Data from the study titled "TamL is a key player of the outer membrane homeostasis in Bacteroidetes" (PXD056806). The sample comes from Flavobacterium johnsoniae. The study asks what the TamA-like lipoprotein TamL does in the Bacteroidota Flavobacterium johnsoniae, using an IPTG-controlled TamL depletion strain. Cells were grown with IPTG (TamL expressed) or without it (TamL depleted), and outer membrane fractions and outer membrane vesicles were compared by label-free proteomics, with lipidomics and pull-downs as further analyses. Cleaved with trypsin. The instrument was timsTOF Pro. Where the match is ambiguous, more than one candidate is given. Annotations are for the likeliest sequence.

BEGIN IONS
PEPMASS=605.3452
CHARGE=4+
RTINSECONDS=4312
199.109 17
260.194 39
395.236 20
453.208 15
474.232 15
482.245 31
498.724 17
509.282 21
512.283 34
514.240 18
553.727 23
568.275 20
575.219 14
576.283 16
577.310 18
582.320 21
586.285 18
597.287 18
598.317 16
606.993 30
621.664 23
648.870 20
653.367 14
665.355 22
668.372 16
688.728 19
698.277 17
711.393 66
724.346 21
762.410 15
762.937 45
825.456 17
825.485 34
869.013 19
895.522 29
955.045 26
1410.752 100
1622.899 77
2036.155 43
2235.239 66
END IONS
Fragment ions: y(2) (260.19) | int SIHD (453.21) | y(4) (512.28) | b(6) (582.32) | b(7)-H2O (665.36) | y(7) (825.49) | b(9) (895.52) | y(13) (1410.75) | y(15) (1622.90) | y(19) (2036.16)
Possible identities:
1) LAPTQATLVIDGGDKIISIHDIK (prob. 90%)
Modifications: none
Molecular formula: C108H184N28O34
Calculated monoisotopic mass: 2417.3530 Da
Error: -0.5 ppm
Bonds covered: 8 of 22
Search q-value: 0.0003
Measured neutral mass: 2417.352 Da
Order not fixed by the main ion series: L1-T4, Q5-A6, T7-L8, D11-I16, I17-I19, H20-D21, I22-K23